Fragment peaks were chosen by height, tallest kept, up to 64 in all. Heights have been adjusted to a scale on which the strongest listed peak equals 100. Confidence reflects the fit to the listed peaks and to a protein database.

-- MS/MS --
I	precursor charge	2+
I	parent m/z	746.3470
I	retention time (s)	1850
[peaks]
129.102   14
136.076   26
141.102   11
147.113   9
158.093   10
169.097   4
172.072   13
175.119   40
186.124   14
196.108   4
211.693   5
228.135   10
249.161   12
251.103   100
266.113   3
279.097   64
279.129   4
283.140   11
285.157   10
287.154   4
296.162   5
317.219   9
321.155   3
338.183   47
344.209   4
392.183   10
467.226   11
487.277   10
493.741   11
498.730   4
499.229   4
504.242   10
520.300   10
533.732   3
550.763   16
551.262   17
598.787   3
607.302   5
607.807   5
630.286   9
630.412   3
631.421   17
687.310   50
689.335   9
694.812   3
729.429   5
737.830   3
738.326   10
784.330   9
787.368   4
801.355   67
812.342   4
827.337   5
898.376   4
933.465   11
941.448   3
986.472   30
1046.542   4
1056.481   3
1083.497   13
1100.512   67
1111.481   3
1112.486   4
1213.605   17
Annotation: y1+ (175.12) | y2+ (338.18) | y3+ (467.23) | y4+ (630.29) | y5+ (687.31) | y6+ (801.36) | y7+ (986.47) | y7++ (493.74) | y8+ (1100.51) | y8++ (550.76) | y9+ (1213.61) | y9++ (607.30) | b2+ (279.10) | b3+ (392.18) | y1-NH3+ (158.09) | y2-NH3+ (321.16) | y6-NH3+ (784.33) | y8-NH3+ (1083.50) | y9-NH3++ (598.79) | b6-H2O+ (787.37) | a2+ (251.10) | parent-NH3++ (737.83) | NG internal (172.07) | IN internal (228.14) | immonium Y (136.08) | y8++ 13C (551.26) | y9++ 13C (607.81)
Interpretation: DYINK[Carbamidomethyl]NGYEYR
Confidence: 0.90
Formula: C66H94N18O22
Theoretical neutral mass: 1490.6790 Da
Precursor mass error: +0.3 ppm
Explained intensity: 72%
Organism: Clostridioides difficile
Neutral mass: 1490.679 Da

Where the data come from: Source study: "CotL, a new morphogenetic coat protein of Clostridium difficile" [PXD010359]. Source species: Clostridioides difficile 630. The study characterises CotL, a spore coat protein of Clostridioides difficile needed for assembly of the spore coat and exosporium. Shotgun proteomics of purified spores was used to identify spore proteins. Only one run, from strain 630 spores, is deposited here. The sample: strain: 630; material: spores; extract: total spore proteins, urea 8 M. Digestion: trypsin. MS/MS on Q Exactive HF, fragmentation by HCD.